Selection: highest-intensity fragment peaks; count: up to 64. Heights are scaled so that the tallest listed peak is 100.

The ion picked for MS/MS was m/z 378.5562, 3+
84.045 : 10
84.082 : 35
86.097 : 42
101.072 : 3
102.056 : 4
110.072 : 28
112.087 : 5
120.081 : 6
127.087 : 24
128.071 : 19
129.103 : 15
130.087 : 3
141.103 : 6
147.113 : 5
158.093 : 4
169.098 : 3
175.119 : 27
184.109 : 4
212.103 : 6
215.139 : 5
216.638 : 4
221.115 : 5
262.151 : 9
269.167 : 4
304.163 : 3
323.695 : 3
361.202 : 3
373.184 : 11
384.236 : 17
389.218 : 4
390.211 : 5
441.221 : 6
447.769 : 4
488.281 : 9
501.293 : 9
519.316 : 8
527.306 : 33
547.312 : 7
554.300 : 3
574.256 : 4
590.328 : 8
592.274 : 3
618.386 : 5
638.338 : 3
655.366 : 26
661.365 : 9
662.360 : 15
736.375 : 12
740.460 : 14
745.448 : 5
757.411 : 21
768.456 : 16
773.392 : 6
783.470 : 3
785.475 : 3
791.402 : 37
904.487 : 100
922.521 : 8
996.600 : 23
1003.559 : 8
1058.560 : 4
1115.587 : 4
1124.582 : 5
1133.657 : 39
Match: HGRPVVVVDR
Conf.: very likely, 90%
Modifications: none | Elemental formula: C49H84N18O13 | Calculated mass: 1132.6465 Da | Precursor mass error: +0.2 ppm | Intensity explained: 21% | Cleavages seen: 6 of 9 | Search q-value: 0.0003 | Observed mass: 1132.647 Da | Residues the ladder does not order: G2-R3, P4-V5, V8-D9
Matched peaks:
immonium H: 110.072
immonium R-NH3: 112.087
y1-NH3: 158.093
y1: 175.119
b6^2+: 323.695
y3: 389.218
y4: 488.281
a5: 519.316
b5: 547.312
b7: 745.448
y7: 783.470
y9: 996.600
parent: 1133.657

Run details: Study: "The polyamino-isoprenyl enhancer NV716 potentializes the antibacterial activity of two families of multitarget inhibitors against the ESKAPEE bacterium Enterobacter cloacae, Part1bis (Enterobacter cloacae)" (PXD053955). Taxon: Enterobacter cloacae. Recorded for this sample: strain: ATCC 23355; material: cell lysate; extract: streptavidin enrichment of click-labelled proteins. Digestion was done with trypsin. What were the spectra measured on? Q Exactive Plus. These are deconvoluted peaks, so an ion of higher charge, the precursor included, can appear at its 1+ m/z.